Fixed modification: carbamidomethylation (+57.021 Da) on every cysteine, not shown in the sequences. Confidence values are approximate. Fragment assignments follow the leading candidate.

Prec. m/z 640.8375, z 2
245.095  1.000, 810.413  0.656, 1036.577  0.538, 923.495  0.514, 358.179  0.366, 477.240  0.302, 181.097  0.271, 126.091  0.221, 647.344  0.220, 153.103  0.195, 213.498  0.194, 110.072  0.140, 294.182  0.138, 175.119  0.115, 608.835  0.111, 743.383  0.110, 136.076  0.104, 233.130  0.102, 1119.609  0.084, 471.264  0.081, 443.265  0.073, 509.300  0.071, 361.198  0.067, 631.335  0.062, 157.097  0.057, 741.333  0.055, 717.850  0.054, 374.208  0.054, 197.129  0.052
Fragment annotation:
175.119: y1 +R
477.240: y5
647.344: y6 +K(+42.01)
810.413: y7 +Y
923.495: y8 +I
1036.577: y9 +I
245.095: b2 +PM(+15.99)
358.179: b3 +I
471.264: b4 +I
1119.609: y10-CH4SO
181.097: b2-CH4SO
294.182: b3-CH4SO
443.265: a4
608.835: prec-CH4SO^2
374.208: int(M(+15.99)II)
126.091: K(ac)-NH3 immonium
136.076: Y immonium
Rank 1: PM(+15.99)IIYK(+42.01)GGTSR
Assignment confidence: very high
Other contenders: n/a
Modified residues: oxidation on M2 and acetylation on K6
Elemental formula: C56H93N15O17S
Theoretical neutral mass: 1279.6595 Da
Mass error: +0.8 ppm
Share of listed intensity explained: 81%
Protein: Gelsolin (Gsn, P13020)
Residues: 541-551
Residues whose order the peaks leave open: P1-M2, G7-S10

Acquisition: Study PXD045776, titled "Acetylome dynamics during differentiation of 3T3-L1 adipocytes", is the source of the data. Taxonomy: Mus musculus. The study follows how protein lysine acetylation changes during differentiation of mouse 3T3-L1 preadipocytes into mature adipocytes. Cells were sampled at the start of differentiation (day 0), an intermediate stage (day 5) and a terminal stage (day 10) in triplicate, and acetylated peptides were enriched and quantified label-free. Recorded for this sample: strain: 3T3-L1; material: differentiating adipocyte cells; extract: acetyl-lysine peptide immunoaffinity enrichment. The peptides come from proteins digested with trypsin. Measured on Q Exactive HF.